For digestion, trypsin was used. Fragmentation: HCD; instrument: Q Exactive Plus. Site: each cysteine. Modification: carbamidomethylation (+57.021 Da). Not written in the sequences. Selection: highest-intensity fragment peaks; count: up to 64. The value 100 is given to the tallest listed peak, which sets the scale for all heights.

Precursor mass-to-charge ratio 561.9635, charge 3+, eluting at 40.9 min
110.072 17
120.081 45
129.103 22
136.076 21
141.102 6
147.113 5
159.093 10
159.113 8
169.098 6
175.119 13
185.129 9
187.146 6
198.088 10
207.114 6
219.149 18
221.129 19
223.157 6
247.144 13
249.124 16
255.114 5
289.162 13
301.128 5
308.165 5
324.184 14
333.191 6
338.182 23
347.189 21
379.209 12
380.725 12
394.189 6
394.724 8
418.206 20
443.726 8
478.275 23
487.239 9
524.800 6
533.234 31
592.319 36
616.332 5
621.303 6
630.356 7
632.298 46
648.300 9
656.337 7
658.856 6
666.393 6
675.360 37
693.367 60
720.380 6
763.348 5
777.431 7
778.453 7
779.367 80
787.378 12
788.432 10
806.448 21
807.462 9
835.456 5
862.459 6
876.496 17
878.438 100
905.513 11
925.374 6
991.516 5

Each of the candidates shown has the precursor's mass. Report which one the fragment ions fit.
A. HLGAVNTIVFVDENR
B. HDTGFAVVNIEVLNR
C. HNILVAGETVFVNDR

Answer: A
Matched ions (b and y): 15 for A, 3 for B and 2 for C.

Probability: 99%
Fragment annotation: 175.119 = y1, 289.162 = y2, 418.206 = y3, 533.234 = y4, 632.298 = y5, 779.367 = y6, 878.438 = y7, 991.516 = y8, 379.209 = b4, 478.275 = b5, 592.319 = b6, 693.367 = b7, 347.189 = b7 2+, 806.448 = b8, 905.513 = b9, 675.360 = b7-H2O, 338.182 = b7-H2O 2+, 788.432 = b8-H2O, 394.724 = b8-H2O 2+, 223.157 = a2, 778.453 = a8, 219.149 = int(VF-CO), 247.144 = int(VF), 110.072 = H immonium, 120.081 = F immonium